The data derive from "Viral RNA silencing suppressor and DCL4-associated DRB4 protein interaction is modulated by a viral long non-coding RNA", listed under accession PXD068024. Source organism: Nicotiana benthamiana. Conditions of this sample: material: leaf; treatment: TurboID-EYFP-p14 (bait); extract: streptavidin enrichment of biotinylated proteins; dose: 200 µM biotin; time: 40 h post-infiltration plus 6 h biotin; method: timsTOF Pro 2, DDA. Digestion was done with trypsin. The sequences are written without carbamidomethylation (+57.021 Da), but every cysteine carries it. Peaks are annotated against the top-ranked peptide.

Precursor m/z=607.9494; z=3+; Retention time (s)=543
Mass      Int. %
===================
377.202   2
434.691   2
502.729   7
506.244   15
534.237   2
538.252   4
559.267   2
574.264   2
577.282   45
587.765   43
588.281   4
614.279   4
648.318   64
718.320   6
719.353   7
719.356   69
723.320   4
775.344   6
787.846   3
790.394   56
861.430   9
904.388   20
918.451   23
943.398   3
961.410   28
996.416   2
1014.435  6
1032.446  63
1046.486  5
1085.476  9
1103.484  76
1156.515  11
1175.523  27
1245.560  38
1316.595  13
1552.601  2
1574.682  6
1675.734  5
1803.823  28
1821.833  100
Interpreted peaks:
377.202: y3 +ETK
506.244: y4 +E
577.282: y5 +A
648.318: y6 +A
719.356: y7 +A
790.394: y8 +A
861.430: y9 +A
918.451: y10 +G
718.320: b6
775.344: b7 +G
904.388: b8 +E
961.410: b9 +G
1032.446: b10 +A
1103.484: b11 +A
587.765: b12++ +A
1245.560: b13 +A
1316.595: b14 +A
723.320: b15++ +E
1574.682: b16 +E
787.846: b16++
1675.734: b17 +T
559.267: y5-H2O
943.398: b9-H2O
1014.435: b10-H2O
1085.476: b11-H2O
1156.515: b12-H2O
614.279: b13-H2O++
1821.833: precursor
Possible identities:
1) KETTEEGEGAAAAAEETK | high
Modifications: none
Molecular formula: C73H120N20O34
Calculated mass: 1820.8276 Da
Precursor error: -0.7 ppm
Bond coverage: 12 of 17
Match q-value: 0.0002
Precursor neutral mass: 1820.826 Da